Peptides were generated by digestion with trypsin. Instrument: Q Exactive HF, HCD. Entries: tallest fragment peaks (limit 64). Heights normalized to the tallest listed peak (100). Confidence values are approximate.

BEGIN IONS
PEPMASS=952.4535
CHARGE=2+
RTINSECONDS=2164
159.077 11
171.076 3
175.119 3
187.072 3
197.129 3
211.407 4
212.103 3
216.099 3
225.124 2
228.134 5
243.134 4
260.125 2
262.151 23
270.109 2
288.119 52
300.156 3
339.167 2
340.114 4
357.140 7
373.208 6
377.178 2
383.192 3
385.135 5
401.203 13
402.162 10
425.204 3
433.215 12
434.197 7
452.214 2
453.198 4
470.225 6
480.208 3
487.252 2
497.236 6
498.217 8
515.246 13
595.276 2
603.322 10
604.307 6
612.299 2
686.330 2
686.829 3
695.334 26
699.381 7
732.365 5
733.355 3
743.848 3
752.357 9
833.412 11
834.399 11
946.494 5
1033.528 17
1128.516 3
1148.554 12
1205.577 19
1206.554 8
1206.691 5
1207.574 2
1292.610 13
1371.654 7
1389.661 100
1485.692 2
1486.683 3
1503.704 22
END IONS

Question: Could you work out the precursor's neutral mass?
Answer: That works out to 1902.892 Da: (m/z − 1.00728) × 2.

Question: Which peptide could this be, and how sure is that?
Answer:
1) TGEINPSGN[+0.9840]SITEGIGNSR [99%]

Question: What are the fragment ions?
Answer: y1 175.119 | y2 262.151 | y4 433.215 | y6 603.322 | y7 732.365 | y8 833.412 | y9 946.494 | y10 1033.528 | y11 1148.554 | y12 1205.577 | y13 1292.610 | y14 1389.661 | y14(2+) 695.334 | y15 1503.704 | y15(2+) 752.357 | b2 159.077 | b3 288.119 | b4 401.203 | b5 515.246 | b6 612.299 | y14-H2O 1371.654 | y14-H2O(2+) 686.330 | y15-H2O 1485.692 | y15-NH3 1486.683 | y15-NH3(2+) 743.848 | b3-H2O 270.109 | b4-H2O 383.192 | b5-H2O 497.236 | b5-NH3 498.217 | b6-NH3 595.276 | a3 260.125 | a4 373.208 | a5 487.252 | int(GE) 187.072 | int(NP) 212.103 | int(EI-H2O) 225.124 | int(IN) 228.134 | int(EI) 243.134 | int(GEI) 300.156 | int(PSGN[+0.9840]) 357.140 | y14-H2O(2+) isotope 686.829

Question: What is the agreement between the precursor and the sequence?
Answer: The calculated m/z equals 952.4532; accordingly, the error equals +0.3 ppm.

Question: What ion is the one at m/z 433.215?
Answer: Assignment for m/z 433.215: y4, i.e. the last 4 residues (GNSR), charge 1+.